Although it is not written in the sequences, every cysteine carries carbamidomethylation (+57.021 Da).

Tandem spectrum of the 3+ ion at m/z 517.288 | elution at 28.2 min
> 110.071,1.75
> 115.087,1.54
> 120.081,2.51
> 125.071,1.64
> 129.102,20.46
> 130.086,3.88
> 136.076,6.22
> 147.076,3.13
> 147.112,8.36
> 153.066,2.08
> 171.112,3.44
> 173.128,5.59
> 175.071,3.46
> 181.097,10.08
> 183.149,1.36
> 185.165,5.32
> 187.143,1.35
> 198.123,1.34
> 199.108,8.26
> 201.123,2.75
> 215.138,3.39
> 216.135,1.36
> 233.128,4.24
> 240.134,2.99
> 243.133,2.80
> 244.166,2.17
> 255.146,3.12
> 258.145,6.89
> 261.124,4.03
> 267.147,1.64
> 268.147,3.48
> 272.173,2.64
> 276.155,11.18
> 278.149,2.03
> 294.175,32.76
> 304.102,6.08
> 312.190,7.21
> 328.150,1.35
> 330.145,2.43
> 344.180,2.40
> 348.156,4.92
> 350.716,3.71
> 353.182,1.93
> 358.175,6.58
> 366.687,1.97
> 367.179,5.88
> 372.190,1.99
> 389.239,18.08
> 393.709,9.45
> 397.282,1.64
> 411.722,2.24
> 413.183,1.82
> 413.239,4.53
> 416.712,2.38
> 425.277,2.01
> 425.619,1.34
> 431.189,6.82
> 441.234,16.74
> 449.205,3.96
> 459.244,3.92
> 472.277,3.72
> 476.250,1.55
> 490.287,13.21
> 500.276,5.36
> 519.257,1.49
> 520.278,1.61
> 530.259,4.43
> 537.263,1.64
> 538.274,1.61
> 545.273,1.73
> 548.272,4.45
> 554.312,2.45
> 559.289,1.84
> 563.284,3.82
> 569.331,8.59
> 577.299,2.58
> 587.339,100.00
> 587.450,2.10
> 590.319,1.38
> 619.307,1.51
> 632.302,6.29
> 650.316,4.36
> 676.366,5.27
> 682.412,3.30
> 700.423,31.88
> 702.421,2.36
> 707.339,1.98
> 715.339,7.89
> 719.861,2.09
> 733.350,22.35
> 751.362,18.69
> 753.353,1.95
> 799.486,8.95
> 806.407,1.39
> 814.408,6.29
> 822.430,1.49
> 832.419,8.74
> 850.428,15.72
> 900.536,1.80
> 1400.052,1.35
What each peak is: 129.10 -> y1-H2O; 130.09 -> y1-NH3; 136.08 -> immonium Y; 147.08 -> a2; 147.11 -> y1; 171.11 -> int(PT-CO); 173.13 -> int(TV-CO); 175.07 -> b2; 181.10 -> int(PT-H2O); 187.14 -> int(TL-CO); 198.12 -> int(SK-H2O); 199.11 -> int(PT); 201.12 -> int(TV); 215.14 -> int(TL); 216.14 -> int(SK); 233.13 -> int(PY-CO); 243.13 -> int(LE); 258.15 -> y2-H2O; 261.12 -> int(PY); 276.16 -> y2; 294.18 -> y5++; 312.19 -> int(LPT); 330.15 -> int(PYS-H2O); 344.18 -> int(TLE); 348.16 -> int(PYS); 350.72 -> y6++; 367.18 -> b7-H2O++; 389.24 -> y3; 416.71 -> b8-H2O++; 425.28 -> int(LPTL); 441.23 -> int(PTLE); 449.21 -> int(PYST); 472.28 -> y4-H2O; 476.25 -> int(SKPY); 490.29 -> y4; 545.27 -> b5-H2O; 548.27 -> int(PYSTV); 563.28 -> b5; 569.33 -> y5-H2O; 587.34 -> y5; 632.30 -> b6-H2O; 650.32 -> b6; 682.41 -> y6-H2O; 700.42 -> y6; 733.35 -> b7-H2O; 751.36 -> b7; 799.49 -> y7; 822.43 -> a8; 832.42 -> b8-H2O; 850.43 -> b8; 900.54 -> y8
Sequence: SSKPYSTVLPTLEK, near certain
Modified residues: none; Elemental formula: C70H116N16O23; Monoisotopic mass: 1548.8399 Da; Matched intensity: 77%; Bonds covered: 10 of 13; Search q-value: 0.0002

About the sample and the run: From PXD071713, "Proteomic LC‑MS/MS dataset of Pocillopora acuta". Species: Pocillopora acuta. Experimental condition: material: whole larvae (pool of 10); time: stage 4 settler. The protein sample was treated with trypsin for digestion. Mass spectrometer: Q Exactive HF. Fragmentation method: HCD.